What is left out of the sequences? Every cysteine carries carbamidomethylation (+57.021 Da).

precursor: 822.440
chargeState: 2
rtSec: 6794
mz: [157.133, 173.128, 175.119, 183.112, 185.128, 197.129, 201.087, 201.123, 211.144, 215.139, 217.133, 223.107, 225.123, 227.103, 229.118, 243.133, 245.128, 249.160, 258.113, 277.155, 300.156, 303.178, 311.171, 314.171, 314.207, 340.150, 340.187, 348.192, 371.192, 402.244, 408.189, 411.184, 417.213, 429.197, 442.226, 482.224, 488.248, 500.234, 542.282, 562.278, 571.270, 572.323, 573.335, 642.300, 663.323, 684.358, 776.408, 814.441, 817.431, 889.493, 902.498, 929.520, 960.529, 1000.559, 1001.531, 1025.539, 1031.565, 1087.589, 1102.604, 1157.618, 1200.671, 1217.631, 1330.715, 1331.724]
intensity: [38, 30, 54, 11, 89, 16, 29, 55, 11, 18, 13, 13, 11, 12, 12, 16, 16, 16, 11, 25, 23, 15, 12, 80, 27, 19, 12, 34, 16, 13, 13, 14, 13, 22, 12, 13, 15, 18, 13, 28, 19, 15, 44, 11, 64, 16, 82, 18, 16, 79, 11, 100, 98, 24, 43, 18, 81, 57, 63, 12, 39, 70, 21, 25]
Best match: LAELDAAALLTCVQR
Conf.: firm
Runners-up: -
Molecular formula: C70H122N20O23S | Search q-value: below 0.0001 | From protein: Oligoendopeptidase F (pepF, Q5LTK1) | Location: 62-76 | Residues whose order the peaks leave open: L1-A2
Matched peaks: {"a2": 157.133, "y1": 175.119, "b2": 185.128, "internal LT-18": 197.129, "internal AE": 201.087, "internal LD-28": 201.123, "internal LT": 215.139, "internal EL-18": 225.123, "internal LD": 229.118, "internal EL": 243.133, "internal LDA": 300.156, "y2": 303.178, "b3": 314.171, "internal LDAA": 371.192, "y3": 402.244, "internal AELD": 429.197, "b5": 542.282, "y4": 562.278, "y5": 663.323, "b7": 684.358, "y6": 776.408, "y7": 889.493, "y8": 960.529, "y9": 1031.565, "y10": 1102.604, "y11": 1217.631, "y12": 1330.715, "y12 M+1": 1331.724}

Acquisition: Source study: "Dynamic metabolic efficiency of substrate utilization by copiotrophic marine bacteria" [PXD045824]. The study's record names Alteromonas macleodii and Ruegeria pomeroyi DSS-3. The sample: strain: DSS-3; material: cells; medium: glucose + acetate. The enzyme used for digestion was trypsin. Acquisition was done on Orbitrap Fusion.